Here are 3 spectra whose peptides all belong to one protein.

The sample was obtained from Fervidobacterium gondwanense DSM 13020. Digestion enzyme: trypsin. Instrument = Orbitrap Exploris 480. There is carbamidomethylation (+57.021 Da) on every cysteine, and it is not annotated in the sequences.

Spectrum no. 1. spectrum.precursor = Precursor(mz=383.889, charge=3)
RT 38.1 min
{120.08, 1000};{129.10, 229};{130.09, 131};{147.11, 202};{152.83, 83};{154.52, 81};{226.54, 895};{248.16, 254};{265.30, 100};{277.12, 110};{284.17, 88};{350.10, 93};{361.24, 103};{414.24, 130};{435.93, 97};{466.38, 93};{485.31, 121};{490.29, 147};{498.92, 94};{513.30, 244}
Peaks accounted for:
120.08	immonium F
248.16	y(2)
513.30	b(5)
129.10	y(1)-H2O
147.11	y(1)
490.29	y(4)
130.09	y(1)-NH3
414.24	b(4)
277.12	internal-FE
361.24	y(3)
ID: KVGEVFEITK [near certain]

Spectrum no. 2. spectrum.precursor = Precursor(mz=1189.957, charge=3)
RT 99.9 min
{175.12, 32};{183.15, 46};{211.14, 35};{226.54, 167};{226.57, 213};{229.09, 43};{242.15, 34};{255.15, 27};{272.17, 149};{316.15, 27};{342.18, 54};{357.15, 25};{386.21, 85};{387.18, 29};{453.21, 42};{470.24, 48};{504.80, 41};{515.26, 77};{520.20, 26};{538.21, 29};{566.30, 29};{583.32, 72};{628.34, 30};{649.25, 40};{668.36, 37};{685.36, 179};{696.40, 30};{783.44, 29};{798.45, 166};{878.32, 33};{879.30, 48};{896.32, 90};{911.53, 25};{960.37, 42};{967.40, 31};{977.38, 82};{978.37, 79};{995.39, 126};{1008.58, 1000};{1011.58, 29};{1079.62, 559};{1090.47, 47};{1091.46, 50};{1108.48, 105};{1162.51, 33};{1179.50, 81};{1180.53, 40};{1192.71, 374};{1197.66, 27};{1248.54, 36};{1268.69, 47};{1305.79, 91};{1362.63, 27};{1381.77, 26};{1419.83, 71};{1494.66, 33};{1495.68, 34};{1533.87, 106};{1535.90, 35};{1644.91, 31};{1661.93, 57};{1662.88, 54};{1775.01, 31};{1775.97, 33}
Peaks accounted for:
1008.58	y(9)
1079.62	y(10)
1192.71	y(11)
685.36	y(6)
798.45	y(7)
272.17	y(2)
995.39	b(9)
1533.87	y(14)
1108.48	b(10)
1305.79	y(12)
896.32	b(8)
386.21	y(3)
977.38	b(9)-H2O
1179.50	b(11)
978.37	b(9)-NH3
515.26	y(4)
1419.83	y(13)
1661.93	y(15)
342.18	internal-NNL
1091.46	b(10)-NH3
879.30	b(8)-NH3
470.24	internal-LQNN
1090.47	b(10)-H2O
183.15	internal-PI-CO
229.09	internal-NN
504.80	y(9)²⁺
649.25	b(6)-H2O
1248.54	b(12)-H2O
211.14	internal-PI
242.15	internal-LQ
878.32	b(8)-H2O
1494.66	b(14)
175.12	y(1)
967.40	a(9)
1775.01	y(16)
1644.91	y(15)-NH3
628.34	y(5)
538.21	b(5)
387.18	internal-ASLD
255.15	y(2)-NH3
316.15	internal-SLD
520.20	b(5)-H2O
357.15	internal-QNN
911.53	y(8)
ID: TGTYDENDVIASLDVSILQNNLLAPILGIENPR [near certain]

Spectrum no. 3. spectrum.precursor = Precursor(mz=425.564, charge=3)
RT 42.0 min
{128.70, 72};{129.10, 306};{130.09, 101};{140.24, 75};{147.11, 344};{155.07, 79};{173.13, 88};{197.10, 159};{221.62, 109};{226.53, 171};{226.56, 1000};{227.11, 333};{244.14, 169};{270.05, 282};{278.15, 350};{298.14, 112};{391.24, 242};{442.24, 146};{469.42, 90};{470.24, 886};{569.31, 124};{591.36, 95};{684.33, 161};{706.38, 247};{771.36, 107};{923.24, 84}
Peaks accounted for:
470.24	b(4)
278.15	y(2)
147.11	y(1)
227.11	b(2)-NH3
129.10	y(1)-H2O
706.38	y(6)
391.24	y(3)
244.14	b(2)
684.33	b(6)
442.24	a(4)
569.31	b(5)
771.36	b(7)
130.09	y(1)-NH3
591.36	y(5)
ID: SRPEVDSLIMK [near certain]

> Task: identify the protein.
Uncharacterized conserved protein, DUF1015 family (SAMN02745226_00796, A0A1M7SDN8).

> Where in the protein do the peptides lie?
SRPEVDSLIMK (152-162), KVGEVFEITK (272-281), TGTYDENDVIASLDVSILQNNLLAPILGIENPR (309-341).

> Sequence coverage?
54 of 411 amino acid residues (13%).